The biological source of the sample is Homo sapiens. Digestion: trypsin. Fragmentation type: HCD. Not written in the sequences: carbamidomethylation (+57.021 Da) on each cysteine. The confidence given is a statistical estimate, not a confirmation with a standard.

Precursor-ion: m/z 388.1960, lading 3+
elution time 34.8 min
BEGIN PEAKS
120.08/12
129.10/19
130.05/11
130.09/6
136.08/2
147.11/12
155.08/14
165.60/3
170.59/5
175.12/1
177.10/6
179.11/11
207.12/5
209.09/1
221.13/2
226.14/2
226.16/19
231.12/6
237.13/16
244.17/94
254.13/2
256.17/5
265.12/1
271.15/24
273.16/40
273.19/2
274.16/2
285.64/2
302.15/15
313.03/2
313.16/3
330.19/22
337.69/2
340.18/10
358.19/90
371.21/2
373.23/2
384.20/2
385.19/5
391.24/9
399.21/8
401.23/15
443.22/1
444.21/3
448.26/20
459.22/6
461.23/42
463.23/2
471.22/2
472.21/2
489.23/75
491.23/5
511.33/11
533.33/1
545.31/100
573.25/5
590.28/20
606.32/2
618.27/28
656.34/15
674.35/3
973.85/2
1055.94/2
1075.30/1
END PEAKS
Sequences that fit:
  RNSMEPGFPK (0.99)
Elemental formula: C50H79N15O15S
Mass error: +5.2 ppm
Intensity explained: 83%
Bonds covered: 8 of 9
Source protein: Stromelysin-1 (MMP3, P08254)
Protein positions: 415-424
Taxon: Homo sapiens
What each peak is:
- y_1, 147.11
- y_2, 244.17
- y_3, 391.24
- y_4, 448.26
- y_5, 545.31
- y_5++, 273.16
- y_6, 674.35
- b_2, 271.15
- b_3, 358.19
- b_4, 489.23
- b_5, 618.27
- y_1-H2O, 129.10
- y_1-NH3, 130.09
- y_2-H2O, 226.16
- y_3-H2O, 373.23
- y_6-H2O, 656.34
- b_2-NH3, 254.13
- b_3-H2O, 340.18
- b_3-H2O++, 170.59
- b_4-H2O, 471.22
- b_4-NH3, 472.21
- a_3, 330.19
- a_4, 461.23
- a_5, 590.28
- int(PG), 155.08
- int(PGF), 302.15
- int(PGFP), 399.21
- Imm-F, 120.08